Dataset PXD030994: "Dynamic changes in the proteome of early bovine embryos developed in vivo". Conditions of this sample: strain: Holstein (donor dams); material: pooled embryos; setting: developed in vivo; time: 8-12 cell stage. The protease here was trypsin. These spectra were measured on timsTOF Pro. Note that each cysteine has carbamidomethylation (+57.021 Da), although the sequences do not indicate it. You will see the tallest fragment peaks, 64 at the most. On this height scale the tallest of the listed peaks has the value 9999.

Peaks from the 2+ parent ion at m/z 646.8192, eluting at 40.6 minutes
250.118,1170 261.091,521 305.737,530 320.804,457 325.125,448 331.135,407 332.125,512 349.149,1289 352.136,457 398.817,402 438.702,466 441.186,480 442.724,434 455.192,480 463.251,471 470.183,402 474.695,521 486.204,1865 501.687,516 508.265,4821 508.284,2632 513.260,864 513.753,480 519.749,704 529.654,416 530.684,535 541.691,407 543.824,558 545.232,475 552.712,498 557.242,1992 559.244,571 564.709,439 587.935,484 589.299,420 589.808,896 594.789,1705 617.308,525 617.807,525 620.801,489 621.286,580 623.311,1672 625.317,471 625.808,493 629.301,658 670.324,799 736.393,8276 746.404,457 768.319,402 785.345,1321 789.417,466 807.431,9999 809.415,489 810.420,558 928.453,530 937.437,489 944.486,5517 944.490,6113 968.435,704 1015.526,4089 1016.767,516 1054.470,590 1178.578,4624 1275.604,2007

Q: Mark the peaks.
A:
ion	m/z
y4	508.284
y5 +D	623.311
y6 +L	736.393
y7 +A	807.431
y8 +H	944.490
y9 +A	1015.526
y9++	508.265
y10 +Y	1178.578
b3 +NYA	349.149
b4 +H	486.204
b5 +A	557.242
b6 +L	670.324
b7 +D	785.345
y7-H2O	789.417
b3-H2O	331.135
b3-NH3	332.125
b7-NH3	768.319
b9-H2O	937.437
a2	250.118

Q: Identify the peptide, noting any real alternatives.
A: NYAHALDGLYR, near certain